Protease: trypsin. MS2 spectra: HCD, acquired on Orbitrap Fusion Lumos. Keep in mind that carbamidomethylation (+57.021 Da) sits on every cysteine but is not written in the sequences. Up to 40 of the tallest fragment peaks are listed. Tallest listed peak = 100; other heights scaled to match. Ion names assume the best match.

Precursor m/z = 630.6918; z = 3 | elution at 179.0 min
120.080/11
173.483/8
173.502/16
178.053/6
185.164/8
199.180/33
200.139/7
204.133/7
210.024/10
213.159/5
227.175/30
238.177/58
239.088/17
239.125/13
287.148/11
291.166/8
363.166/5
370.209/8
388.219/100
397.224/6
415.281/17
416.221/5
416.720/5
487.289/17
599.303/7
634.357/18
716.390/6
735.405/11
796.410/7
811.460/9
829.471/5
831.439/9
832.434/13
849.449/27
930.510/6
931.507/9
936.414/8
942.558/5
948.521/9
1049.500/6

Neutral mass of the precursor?
From (m/z − 1.00728) × 3 we get 1889.054 Da.

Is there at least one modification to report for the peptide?
Reportable modification: yes; deamidation on N4.

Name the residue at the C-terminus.
K, lysine.

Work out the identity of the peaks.
388.219 -> y4+, 199.180 -> a2+, 227.175 -> b2+, 849.449 -> y8+, 634.357 -> y6+, 487.289 -> y5+, 832.434 -> y16++, 120.080 -> imm. F, 735.405 -> y7+, 811.460 -> b8-H2O+, 831.439 -> y8-H2O+, 948.521 -> y9+, 291.166 -> y3+, 185.164 -> int LV-CO, 370.209 -> y4-H2O+, 204.133 -> y2+, 716.390 -> y14-H2O++, 930.510 -> y9-H2O+, 363.166 -> int NTF, 213.159 -> int LV, 942.558 -> b9+, 416.720 -> y8-NH3++, 829.471 -> b8+, 416.221 -> y8-H2O++

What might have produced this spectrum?
ILVN[Deamidated]SITSLVNTFVPSGK - good, 90%

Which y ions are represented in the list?
y2, y3, y4, y5, y6, y7, y8, y9 and y16.